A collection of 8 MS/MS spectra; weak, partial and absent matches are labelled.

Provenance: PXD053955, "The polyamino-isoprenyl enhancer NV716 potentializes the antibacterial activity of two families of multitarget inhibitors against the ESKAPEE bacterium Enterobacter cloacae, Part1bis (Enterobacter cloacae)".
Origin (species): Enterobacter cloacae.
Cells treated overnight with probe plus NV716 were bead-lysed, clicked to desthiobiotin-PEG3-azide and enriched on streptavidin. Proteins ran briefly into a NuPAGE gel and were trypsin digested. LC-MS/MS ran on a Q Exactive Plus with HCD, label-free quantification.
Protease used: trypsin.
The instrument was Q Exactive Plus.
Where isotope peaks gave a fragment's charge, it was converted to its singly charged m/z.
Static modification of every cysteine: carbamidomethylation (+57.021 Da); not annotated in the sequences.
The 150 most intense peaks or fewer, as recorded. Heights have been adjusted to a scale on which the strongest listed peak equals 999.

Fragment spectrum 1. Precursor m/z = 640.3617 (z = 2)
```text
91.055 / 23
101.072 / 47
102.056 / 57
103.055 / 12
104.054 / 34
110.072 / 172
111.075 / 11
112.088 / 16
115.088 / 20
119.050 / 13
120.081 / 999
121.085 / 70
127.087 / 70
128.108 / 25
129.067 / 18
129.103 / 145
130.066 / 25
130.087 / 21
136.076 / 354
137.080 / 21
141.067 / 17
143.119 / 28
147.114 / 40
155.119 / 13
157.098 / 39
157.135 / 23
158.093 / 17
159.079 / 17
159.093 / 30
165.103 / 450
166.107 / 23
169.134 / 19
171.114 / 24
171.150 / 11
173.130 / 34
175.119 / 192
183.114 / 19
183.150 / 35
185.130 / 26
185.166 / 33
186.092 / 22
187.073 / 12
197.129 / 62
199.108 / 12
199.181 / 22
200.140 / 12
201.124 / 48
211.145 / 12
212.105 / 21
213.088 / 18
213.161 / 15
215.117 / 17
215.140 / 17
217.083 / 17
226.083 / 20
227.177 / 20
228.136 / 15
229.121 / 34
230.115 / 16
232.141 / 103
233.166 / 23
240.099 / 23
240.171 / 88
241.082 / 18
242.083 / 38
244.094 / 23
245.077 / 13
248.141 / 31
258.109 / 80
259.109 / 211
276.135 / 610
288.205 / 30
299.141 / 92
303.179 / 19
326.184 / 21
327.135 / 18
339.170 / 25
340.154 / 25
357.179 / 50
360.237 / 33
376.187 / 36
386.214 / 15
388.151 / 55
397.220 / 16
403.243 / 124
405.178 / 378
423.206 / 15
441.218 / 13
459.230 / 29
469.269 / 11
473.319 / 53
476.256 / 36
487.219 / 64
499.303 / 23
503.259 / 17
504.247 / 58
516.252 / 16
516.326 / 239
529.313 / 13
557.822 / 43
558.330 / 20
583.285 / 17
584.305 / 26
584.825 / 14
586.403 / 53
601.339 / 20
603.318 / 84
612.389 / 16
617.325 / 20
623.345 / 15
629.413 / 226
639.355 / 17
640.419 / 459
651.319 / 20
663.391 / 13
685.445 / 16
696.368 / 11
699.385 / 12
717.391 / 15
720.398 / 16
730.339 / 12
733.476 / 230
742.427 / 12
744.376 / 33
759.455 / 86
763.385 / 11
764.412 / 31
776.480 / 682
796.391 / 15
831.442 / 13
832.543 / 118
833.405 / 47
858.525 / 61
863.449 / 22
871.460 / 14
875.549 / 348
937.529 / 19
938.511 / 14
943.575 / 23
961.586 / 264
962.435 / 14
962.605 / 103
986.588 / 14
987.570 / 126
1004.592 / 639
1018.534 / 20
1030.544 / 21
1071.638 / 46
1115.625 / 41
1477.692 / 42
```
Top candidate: FQEVFILK(carb)GR, probability 90%
Elemental formula: C60H94N16O15 | Precursor error: +0.3 ppm | Bond coverage: 8 of 9 | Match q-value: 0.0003
Interpreted peaks:
- 101.072: Imm-Q
- 102.056: Imm-E
- 112.088: Imm-R-NH3
- 120.081: Imm-F
- 121.085: Imm-F 13C
- 158.093: y1-NH3
- 175.119: y1
- 199.181: internal IL-CO
- 201.124: internal EV-CO
- 215.117: y2-NH3
- 227.177: internal IL
- 229.121: internal EV
- 230.115: internal QE-CO
- 232.141: y2
- 240.099: internal QE-H2O
- 248.141: a2
- 258.109: internal QE
- 259.109: b2-NH3
- 276.135: b2
- 339.170: internal QEV-H2O
- 357.179: internal QEV
- 376.187: internal EVF
- 386.214: y3-NH3
- 388.151: b3-NH3
- 403.243: y3
- 405.178: b3
- 476.256: a4
- 487.219: b4-NH3
- 499.303: y4-NH3
- 504.247: b4
- 516.326: y4
- 557.822: y9-H2O(2+)
- 612.389: y5-NH3
- 629.413: y5
- 651.319: b5
- 759.455: y6-NH3
- 776.480: y6
- 858.525: y7-NH3
- 875.549: y7
- 986.588: y8-H2O
- 987.570: y8-NH3
- 1004.592: y8
- 1115.625: y9-NH3

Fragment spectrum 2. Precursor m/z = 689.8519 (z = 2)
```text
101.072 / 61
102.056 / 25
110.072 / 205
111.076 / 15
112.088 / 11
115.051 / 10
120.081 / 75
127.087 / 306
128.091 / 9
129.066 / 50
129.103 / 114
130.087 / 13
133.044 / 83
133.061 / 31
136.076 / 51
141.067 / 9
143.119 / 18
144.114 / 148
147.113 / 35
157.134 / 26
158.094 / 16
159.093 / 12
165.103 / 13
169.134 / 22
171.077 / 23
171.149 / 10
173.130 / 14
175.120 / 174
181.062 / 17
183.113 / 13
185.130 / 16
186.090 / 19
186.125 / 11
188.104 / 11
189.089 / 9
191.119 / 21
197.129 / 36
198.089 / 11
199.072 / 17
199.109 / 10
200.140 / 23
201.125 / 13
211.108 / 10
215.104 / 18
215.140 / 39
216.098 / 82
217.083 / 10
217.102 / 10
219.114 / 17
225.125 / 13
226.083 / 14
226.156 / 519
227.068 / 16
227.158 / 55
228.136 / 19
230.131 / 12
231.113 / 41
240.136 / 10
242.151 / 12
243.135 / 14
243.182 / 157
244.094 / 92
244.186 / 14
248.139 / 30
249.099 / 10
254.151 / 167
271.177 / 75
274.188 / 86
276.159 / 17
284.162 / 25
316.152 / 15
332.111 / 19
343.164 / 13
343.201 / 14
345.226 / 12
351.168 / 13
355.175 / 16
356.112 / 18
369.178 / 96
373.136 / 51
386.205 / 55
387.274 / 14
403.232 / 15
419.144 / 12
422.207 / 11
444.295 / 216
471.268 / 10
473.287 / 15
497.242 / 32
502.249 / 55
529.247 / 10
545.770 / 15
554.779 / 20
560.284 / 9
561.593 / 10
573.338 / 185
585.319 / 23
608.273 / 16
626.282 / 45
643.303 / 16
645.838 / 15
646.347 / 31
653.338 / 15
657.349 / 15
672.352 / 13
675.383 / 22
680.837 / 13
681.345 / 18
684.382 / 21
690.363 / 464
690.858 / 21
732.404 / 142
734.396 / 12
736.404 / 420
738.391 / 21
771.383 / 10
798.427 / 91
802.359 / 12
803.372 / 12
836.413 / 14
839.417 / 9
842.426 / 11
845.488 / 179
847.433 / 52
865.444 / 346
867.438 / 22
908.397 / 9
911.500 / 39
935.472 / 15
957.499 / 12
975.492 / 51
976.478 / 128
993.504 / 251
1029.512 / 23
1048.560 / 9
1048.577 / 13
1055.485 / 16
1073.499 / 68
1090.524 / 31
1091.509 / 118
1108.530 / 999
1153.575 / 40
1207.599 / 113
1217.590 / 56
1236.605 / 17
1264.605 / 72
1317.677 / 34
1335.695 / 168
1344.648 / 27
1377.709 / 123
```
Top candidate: K(carb)VDQEYEGIVR, probability 90%
Elemental formula: C59H95N17O21 | Precursor error: +0.3 ppm | Bond coverage: 10 of 10
Interpreted peaks:
- 101.072: Imm-Q
- 102.056: Imm-E
- 112.088: Imm-R-NH3
- 136.076: Imm-Y
- 144.114: a1
- 158.094: y1-NH3
- 175.120: y1
- 215.104: internal VD
- 216.098: internal DQ-CO
- 217.102: internal DQ-CO 13C
- 243.182: a2
- 244.094: internal DQ
- 244.186: a2 13C
- 254.151: b2-NH3
- 271.177: b2
- 274.188: y2
- 343.164: internal VDQ
- 369.178: b3-NH3
- 373.136: internal DQE
- 386.205: b3
- 387.274: y3
- 444.295: y4
- 497.242: b4-NH3
- 545.770: y9-H2O(2+)
- 573.338: y5
- 626.282: b5-NH3
- 643.303: b5
- 681.345: prec-NH3(2+)
- 736.404: y6
- 847.433: y7-H2O
- 865.444: y7
- 975.492: y8-H2O
- 976.478: y8-NH3
- 993.504: y8
- 1090.524: y9-H2O
- 1091.509: y9-NH3
- 1108.530: y9
- 1207.599: y10

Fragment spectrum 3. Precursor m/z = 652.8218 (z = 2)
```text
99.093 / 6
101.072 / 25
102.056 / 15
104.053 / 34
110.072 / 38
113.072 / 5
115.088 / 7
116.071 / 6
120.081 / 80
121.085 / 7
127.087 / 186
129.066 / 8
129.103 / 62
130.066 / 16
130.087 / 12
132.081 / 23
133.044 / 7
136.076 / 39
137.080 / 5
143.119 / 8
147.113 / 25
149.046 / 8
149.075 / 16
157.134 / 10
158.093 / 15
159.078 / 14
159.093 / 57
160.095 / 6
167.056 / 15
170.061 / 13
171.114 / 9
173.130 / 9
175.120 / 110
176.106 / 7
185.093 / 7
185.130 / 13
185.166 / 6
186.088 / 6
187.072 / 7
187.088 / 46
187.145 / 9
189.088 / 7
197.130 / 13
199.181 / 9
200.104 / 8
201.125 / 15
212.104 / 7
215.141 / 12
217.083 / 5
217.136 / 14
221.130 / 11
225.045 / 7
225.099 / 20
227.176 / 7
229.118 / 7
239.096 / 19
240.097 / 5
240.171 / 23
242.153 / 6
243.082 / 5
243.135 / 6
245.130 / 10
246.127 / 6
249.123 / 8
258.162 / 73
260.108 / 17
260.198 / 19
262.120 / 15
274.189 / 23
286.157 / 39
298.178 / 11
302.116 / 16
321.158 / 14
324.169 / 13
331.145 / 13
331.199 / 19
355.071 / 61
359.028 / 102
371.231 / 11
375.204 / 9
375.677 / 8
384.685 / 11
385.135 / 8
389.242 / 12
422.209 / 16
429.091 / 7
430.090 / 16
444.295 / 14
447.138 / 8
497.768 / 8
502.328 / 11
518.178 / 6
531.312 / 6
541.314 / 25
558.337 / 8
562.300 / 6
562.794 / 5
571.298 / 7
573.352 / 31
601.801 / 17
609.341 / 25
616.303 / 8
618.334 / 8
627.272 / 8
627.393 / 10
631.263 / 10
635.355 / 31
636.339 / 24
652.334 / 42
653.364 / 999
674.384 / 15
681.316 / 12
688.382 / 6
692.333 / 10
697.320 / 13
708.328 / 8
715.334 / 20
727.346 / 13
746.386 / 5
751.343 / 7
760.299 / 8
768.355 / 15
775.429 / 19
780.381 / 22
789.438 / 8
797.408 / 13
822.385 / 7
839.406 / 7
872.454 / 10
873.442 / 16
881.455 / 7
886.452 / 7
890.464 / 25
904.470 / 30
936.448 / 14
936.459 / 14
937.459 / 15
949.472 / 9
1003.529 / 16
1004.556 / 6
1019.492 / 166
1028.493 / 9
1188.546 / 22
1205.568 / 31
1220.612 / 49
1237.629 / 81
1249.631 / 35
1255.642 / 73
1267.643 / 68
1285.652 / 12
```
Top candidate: VWDS(fo)TDALELK, probability 50% or VWDST(fo)DALELK, probability 35%
Interpreted peaks, assuming the first:
- 102.056: Imm-E
- 129.103: y1-H2O
- 130.087: y1-NH3
- 147.113: y1
- 159.093: Imm-W
- 160.095: Imm-W 13C
- 258.162: a2
- 260.198: y2
- 286.157: b2
- 371.231: y3-H2O
- 389.242: y3
- 447.138: internal DS(fo)TD
- 502.328: y4
- 573.352: y5
- 688.382: y6
- 789.438: y7
- 886.452: y8-H2O
- 904.470: y8
- 1019.492: y9
- 1188.546: y10-NH3
- 1205.568: y10

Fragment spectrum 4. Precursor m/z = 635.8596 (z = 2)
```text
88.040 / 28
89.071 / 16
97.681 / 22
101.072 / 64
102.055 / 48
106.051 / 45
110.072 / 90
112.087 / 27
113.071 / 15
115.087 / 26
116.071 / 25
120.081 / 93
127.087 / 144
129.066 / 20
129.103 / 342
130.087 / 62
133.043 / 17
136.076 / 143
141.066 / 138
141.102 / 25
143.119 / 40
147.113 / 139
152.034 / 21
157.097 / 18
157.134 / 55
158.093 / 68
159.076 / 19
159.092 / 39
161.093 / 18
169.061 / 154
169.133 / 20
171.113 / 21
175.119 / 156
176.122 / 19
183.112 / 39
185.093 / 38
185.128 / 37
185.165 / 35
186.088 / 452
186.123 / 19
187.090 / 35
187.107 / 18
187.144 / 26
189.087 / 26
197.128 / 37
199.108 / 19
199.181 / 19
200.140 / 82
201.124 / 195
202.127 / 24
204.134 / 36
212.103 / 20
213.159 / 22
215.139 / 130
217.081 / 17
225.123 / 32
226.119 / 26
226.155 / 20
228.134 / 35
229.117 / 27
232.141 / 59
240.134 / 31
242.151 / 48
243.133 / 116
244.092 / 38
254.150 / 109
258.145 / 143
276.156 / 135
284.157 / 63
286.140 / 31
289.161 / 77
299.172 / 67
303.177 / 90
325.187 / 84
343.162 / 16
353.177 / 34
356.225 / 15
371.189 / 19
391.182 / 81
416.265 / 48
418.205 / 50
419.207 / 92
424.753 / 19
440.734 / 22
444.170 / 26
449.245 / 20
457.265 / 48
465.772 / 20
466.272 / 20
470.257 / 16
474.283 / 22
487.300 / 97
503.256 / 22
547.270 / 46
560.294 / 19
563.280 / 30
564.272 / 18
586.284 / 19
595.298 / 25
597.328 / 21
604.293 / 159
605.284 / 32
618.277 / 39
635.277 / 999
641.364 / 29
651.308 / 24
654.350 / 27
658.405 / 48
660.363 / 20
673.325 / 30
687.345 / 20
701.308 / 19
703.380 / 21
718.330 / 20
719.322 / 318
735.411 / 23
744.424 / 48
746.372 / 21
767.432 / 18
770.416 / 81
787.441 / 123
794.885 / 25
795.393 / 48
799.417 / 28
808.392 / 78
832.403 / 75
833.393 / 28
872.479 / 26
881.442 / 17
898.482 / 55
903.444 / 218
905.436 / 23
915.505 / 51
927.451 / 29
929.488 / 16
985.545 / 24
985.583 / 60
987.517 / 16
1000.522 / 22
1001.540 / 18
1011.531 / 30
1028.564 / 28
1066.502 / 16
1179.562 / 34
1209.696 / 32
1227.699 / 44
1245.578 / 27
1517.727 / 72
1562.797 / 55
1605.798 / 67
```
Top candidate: ELLQEK(carb)ALAGR, probability 90%
Elemental formula: C54H95N17O18 | Precursor error: +0.4 ppm | Bond coverage: 9 of 10 | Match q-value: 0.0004
Interpreted peaks:
- 101.072: Imm-Q
- 102.055: a1
- 112.087: Imm-R-NH3
- 158.093: y1-NH3
- 175.119: y1
- 176.122: y1 13C
- 215.139: a2
- 225.123: b2-H2O
- 232.141: y2
- 243.133: b2
- 303.177: y3
- 356.225: b3
- 416.265: y4
- 449.245: y8-H2O(2+)
- 466.272: b4-H2O
- 487.300: y5
- 641.364: y6-NH3
- 658.405: y6
- 770.416: y7-NH3
- 787.441: y7
- 898.482: y8-NH3
- 915.505: y8

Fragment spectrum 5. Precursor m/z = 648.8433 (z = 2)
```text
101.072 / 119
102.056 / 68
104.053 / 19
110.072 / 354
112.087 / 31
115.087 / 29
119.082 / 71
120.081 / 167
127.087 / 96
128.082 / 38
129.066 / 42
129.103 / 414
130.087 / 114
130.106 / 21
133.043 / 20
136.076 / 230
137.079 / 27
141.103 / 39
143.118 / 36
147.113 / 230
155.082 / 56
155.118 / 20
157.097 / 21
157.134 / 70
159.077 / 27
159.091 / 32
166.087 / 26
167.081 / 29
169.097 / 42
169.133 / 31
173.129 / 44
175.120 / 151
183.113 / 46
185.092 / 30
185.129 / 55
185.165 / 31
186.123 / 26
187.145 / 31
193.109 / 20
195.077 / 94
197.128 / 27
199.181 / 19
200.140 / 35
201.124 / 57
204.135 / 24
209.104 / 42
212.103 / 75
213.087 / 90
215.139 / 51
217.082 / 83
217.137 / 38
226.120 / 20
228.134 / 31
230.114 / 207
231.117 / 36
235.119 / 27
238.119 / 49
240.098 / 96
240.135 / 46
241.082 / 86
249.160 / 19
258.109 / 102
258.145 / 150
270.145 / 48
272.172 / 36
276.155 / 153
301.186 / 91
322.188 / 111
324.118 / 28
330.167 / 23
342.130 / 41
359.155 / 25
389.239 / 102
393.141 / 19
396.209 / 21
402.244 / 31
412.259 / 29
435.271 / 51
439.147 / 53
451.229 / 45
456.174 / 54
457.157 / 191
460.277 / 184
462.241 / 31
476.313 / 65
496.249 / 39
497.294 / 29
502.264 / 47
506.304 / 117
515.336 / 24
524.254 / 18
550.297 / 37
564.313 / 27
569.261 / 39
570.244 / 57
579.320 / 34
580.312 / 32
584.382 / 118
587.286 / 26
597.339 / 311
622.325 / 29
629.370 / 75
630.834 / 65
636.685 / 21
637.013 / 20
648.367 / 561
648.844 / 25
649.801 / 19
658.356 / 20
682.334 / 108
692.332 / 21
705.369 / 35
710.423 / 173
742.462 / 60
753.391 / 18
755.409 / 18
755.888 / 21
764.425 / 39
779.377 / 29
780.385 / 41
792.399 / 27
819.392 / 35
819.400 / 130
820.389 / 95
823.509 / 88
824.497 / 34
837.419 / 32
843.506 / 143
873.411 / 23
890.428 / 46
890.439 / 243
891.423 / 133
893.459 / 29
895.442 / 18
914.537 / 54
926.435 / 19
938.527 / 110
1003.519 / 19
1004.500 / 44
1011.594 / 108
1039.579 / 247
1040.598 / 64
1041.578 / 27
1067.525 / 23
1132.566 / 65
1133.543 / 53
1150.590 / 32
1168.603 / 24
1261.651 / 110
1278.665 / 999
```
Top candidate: QETDLLHAIEK, probability 99%
Elemental formula: C56H93N15O20 | Precursor error: -0.1 ppm | Bond coverage: 10 of 10 | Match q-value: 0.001
Interpreted peaks:
- 101.072: a1
- 102.056: Imm-E
- 110.072: Imm-H
- 129.103: y1-H2O
- 130.087: y1-NH3
- 130.106: y1-H2O 13C
- 147.113: y1
- 157.134: internal AI-CO
- 185.129: internal AI
- 209.104: internal HA
- 217.082: internal TD
- 230.114: a2
- 231.117: a2 13C
- 240.098: b2-H2O
- 241.082: b2-NH3
- 258.109: b2
- 258.145: y2-H2O
- 276.155: y2
- 322.188: internal LHA
- 330.167: internal TDL
- 342.130: b3-NH3
- 359.155: b3
- 389.239: y3
- 412.259: y7(2+)
- 435.271: internal LLHA
- 451.229: internal HAIE
- 456.174: b4-H2O
- 457.157: b4-NH3
- 460.277: y4
- 502.264: b9-H2O(2+)
- 569.261: b5-H2O
- 570.244: b5-NH3
- 579.320: y5-H2O
- 580.312: y5-NH3
- 597.339: y5
- 648.844: prec(2+)
- 682.334: b6-H2O
- 710.423: y6
- 819.400: b7-H2O
- 820.389: b7-NH3
- 823.509: y7
- 837.419: b7
- 890.439: b8-H2O
- 891.423: b8-NH3
- 938.527: y8
- 1003.519: b9-H2O
- 1004.500: b9-NH3
- 1039.579: y9
- 1132.566: b10-H2O
- 1133.543: b10-NH3
- 1150.590: b10
- 1168.603: y10

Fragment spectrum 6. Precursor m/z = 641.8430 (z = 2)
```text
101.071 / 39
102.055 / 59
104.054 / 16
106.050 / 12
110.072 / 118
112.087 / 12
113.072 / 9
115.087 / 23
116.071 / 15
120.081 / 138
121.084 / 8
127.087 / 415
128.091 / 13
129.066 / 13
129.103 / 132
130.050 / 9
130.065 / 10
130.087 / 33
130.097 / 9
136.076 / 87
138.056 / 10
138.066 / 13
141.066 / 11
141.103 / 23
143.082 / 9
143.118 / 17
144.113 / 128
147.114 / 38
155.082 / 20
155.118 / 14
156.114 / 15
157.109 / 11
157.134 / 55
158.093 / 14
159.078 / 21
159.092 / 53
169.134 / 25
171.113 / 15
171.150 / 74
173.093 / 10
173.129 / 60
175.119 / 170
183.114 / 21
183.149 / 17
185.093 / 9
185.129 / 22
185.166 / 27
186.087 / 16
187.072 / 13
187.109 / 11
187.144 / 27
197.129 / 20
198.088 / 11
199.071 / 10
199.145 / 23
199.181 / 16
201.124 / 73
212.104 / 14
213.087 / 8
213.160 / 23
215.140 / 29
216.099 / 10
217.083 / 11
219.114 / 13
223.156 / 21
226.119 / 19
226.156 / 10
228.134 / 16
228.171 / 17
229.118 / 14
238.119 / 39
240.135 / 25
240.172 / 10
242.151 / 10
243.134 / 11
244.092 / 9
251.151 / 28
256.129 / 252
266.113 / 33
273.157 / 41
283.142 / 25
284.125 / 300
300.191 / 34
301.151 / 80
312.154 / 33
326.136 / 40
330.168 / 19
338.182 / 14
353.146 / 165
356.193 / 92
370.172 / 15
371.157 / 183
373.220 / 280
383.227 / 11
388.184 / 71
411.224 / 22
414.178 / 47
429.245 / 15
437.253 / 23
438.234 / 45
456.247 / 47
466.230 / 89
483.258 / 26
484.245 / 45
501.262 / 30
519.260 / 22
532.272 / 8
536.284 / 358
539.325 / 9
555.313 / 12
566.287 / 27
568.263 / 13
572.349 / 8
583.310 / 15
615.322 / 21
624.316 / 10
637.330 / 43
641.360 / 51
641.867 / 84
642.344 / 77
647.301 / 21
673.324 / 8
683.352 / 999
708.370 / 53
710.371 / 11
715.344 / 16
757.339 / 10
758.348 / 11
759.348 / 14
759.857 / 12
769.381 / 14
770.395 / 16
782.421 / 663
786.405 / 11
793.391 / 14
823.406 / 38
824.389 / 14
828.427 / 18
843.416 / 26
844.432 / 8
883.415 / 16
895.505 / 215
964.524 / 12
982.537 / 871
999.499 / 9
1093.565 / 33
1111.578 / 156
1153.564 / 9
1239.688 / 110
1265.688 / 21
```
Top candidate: K(carb)ESLVFYPTR, probability 75% or (carb)-KESLVFYPTR, probability 15%
Interpreted peaks, assuming the first:
- 102.055: Imm-E
- 112.087: Imm-R-NH3
- 120.081: Imm-F
- 121.084: Imm-F 13C
- 136.076: Imm-Y
- 144.113: a1
- 157.109: y1-H2O
- 158.093: y1-NH3
- 173.129: internal SL-CO
- 175.119: y1
- 183.114: internal SL-H2O
- 185.166: internal LV-CO
- 199.071: internal ES-H2O
- 201.124: internal SL
- 213.160: internal LV
- 217.083: internal ES
- 273.157: a2
- 283.142: b2-H2O
- 284.125: b2-NH3
- 300.191: internal SLV
- 301.151: b2
- 312.154: internal ESL-H2O
- 330.168: internal ESL
- 356.193: y3-NH3
- 370.172: b3-H2O
- 371.157: b3-NH3
- 373.220: y3
- 388.184: b3
- 483.258: b4-H2O
- 484.245: b4-NH3
- 519.260: y4-NH3
- 536.284: y4
- 583.310: b5-NH3
- 683.352: y5
- 782.421: y6
- 895.505: y7
- 964.524: y8-H2O
- 982.537: y8
- 1093.565: y9-H2O
- 1111.578: y9

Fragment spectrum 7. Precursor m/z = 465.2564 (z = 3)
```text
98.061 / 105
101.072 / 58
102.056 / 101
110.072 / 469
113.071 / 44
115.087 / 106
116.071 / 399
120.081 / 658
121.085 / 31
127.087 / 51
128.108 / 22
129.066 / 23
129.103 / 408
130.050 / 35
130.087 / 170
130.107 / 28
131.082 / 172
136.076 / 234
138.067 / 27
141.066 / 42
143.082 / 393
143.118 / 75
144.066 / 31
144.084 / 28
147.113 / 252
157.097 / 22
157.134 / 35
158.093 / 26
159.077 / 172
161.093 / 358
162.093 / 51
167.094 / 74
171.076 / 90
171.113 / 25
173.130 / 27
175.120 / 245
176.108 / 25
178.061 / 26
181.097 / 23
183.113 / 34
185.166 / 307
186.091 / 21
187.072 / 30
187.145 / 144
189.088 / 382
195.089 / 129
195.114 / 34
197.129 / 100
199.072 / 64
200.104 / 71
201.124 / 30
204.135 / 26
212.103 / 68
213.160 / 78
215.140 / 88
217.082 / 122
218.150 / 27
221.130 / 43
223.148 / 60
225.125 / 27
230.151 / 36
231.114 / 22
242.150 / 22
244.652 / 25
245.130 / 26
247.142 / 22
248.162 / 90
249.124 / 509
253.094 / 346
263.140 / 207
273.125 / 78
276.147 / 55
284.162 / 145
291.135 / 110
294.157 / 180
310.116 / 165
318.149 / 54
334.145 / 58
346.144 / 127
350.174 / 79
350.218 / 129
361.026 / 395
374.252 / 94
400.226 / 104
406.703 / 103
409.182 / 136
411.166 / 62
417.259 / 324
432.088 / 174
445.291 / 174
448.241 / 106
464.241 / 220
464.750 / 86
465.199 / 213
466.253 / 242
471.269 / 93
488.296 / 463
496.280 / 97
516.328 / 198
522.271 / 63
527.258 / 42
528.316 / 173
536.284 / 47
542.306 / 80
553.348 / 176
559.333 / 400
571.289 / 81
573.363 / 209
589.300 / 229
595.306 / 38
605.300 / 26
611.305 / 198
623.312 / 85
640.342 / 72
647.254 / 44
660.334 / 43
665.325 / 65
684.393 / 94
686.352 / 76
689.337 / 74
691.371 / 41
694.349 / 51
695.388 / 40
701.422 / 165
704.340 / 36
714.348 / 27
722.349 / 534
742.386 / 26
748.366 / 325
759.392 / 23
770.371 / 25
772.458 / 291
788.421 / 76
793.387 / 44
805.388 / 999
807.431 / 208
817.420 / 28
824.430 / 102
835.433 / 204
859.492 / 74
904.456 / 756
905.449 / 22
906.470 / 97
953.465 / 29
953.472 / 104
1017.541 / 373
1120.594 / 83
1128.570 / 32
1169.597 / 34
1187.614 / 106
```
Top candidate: LVHGEEGLAAAK(carb)R, probability 90%
Elemental formula: C59H100N20O19 | Precursor error: +0.0 ppm | Bond coverage: 9 of 12 | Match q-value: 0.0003
Interpreted peaks:
- 102.056: Imm-E
- 110.072: Imm-H
- 158.093: y1-NH3
- 175.120: y1
- 185.166: a2
- 213.160: b2
- 242.150: internal GLA
- 244.652: y4(2+)
- 294.157: internal VHG
- 350.218: b3
- 417.259: y3
- 471.269: y4-NH3
- 488.296: y4
- 536.284: b5
- 542.306: y5-NH3
- 559.333: y5
- 665.325: b6
- 704.340: b7-H2O
- 722.349: b7
- 817.420: b8-H2O
- 835.433: b8
- 906.470: b9

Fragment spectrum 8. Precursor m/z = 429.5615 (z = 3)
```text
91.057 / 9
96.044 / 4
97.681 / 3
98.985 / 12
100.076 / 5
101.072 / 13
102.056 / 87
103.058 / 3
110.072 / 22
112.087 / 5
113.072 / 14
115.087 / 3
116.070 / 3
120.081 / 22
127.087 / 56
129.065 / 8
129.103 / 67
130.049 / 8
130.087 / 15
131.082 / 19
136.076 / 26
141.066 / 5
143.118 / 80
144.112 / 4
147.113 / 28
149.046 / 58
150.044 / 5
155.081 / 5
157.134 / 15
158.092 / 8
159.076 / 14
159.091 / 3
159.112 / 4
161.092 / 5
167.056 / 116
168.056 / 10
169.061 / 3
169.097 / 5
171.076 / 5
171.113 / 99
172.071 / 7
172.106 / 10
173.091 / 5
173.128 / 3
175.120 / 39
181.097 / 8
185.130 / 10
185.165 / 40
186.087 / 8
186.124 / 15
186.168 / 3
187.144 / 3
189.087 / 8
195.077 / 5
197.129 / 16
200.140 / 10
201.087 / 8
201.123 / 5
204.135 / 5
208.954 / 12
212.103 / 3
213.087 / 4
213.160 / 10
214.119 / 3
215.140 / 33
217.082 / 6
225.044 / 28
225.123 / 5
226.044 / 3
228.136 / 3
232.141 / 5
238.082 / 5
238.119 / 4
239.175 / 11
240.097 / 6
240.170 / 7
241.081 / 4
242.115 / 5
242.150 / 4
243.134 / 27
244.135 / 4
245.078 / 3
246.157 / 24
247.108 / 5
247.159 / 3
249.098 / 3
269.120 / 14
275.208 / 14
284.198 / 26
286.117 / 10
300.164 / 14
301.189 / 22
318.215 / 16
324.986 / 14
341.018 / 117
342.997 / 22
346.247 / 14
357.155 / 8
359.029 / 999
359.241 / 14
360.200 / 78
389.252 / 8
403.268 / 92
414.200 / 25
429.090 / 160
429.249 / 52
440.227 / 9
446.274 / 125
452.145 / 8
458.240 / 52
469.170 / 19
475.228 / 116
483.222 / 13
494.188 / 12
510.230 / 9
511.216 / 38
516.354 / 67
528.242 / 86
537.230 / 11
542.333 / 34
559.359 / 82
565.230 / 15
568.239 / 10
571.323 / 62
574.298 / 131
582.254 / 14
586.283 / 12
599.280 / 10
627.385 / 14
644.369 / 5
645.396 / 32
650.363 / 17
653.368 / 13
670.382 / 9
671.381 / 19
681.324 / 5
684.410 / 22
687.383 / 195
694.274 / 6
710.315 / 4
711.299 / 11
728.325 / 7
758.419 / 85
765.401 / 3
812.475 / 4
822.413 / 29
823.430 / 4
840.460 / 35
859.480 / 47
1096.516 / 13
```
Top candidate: LEGNNAELGAK(carb)K, probability 40% or none of these, probability 60%
Interpreted peaks:
- 102.056: Imm-E
- 103.058: Imm-E 13C
- 129.103: y1-H2O
- 130.087: y1-NH3
- 147.113: y1
- 215.140: a2
- 225.123: b2-H2O
- 243.134: b2
- 244.135: b2 13C
- 301.189: y2-NH3
- 318.215: y2
- 389.252: y3
- 414.200: b4
- 446.274: y4
- 510.230: b5-H2O
- 511.216: b5-NH3
- 528.242: b5
- 542.333: y5-NH3
- 559.359: y5
- 582.254: b6-NH3
- 599.280: b6
- 671.381: y6-NH3
- 710.315: b7-H2O
- 711.299: b7-NH3
- 728.325: b7